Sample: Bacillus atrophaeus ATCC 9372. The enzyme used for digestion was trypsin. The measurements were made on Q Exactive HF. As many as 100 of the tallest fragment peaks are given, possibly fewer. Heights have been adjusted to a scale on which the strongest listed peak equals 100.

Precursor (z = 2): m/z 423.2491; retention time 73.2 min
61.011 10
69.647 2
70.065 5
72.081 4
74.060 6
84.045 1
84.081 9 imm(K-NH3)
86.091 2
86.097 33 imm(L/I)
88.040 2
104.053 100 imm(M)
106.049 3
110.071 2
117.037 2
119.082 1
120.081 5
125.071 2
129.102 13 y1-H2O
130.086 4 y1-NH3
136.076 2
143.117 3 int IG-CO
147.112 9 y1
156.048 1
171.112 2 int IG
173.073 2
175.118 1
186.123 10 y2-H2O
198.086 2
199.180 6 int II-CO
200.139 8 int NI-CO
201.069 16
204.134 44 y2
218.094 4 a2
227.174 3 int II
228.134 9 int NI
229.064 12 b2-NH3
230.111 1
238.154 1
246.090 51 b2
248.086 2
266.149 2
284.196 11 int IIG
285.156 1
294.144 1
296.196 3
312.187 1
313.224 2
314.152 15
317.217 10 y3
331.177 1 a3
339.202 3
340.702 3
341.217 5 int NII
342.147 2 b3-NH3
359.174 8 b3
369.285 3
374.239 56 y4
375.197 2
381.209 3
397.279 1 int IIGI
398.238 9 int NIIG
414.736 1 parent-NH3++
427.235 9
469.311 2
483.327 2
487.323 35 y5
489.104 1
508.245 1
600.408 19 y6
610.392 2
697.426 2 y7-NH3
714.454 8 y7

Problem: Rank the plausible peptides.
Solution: MNIIGIGK (confidence 99%)